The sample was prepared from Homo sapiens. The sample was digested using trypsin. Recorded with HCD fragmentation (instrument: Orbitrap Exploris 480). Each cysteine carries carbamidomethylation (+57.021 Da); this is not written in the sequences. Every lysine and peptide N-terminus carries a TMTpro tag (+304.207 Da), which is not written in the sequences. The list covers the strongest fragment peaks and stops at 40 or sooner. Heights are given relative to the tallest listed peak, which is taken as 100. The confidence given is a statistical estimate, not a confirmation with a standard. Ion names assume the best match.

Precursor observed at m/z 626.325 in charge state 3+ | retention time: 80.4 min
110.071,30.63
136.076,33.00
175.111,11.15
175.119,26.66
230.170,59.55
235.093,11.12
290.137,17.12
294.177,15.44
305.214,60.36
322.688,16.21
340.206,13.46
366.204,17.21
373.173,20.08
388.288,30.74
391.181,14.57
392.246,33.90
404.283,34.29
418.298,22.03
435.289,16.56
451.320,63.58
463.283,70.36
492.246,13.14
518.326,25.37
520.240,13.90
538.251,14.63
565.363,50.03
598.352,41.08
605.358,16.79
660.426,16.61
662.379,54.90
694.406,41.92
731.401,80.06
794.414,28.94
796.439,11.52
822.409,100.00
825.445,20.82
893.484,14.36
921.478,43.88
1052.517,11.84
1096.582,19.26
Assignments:
y1 +K 451.320
y2 +N 565.363
y3 +E 694.406
y4 +M 825.445
b1 +V 404.283
b2 +N 518.326
b3 +S 605.358
b4 +G 662.379
b5 +C 822.409
b6 +V 921.478
b7 +M 1052.517
a5 794.414
a6 893.484
intact tag 305.214
Candidate peptides:
  VNSGCVMMENK [99%]
Share of listed intensity explained: 46%; Cleavages seen: 10 of 10; Protein's organism: Homo sapiens; Observed mass: 1875.953 Da; Order not shown by the fragments: none